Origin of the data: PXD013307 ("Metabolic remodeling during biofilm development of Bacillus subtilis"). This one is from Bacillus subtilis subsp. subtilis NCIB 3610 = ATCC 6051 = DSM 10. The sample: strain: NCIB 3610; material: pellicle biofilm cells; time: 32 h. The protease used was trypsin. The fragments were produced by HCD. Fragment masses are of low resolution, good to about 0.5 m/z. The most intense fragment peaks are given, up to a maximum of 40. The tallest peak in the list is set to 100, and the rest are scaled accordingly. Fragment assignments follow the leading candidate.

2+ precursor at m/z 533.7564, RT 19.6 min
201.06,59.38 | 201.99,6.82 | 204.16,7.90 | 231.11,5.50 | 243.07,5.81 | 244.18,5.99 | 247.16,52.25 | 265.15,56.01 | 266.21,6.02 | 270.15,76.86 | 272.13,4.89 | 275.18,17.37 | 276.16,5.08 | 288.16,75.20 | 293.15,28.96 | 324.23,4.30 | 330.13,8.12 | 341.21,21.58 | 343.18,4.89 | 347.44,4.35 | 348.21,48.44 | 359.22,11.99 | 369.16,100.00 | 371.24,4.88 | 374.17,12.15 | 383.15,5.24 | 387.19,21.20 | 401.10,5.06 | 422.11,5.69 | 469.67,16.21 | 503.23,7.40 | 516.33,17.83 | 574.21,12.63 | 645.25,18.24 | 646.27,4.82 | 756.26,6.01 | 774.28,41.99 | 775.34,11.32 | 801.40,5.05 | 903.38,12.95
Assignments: y2 (204.16); y3 (275.18); y4 (374.17); y5 (503.23); y6 (574.21); y6^2 (288.16); y7 (645.25); y8 (774.28); y9 (903.38); b2 (293.15); b3 (422.11); y8-H2O (756.26); a2 (265.15); y7 M+1 (646.27); y8 M+1 (775.34)
Peptide candidates:
- YEEAAEVAGK (very strong)
Mass error: +0.4 ppm
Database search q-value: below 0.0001
From protein: Protein LiaH (liaH, O32201)
Residues: 60-69
Protein's organism: Bacillus subtilis
Precursor neutral mass: 1065.498 Da
Residues the ladder does not order: G9-K10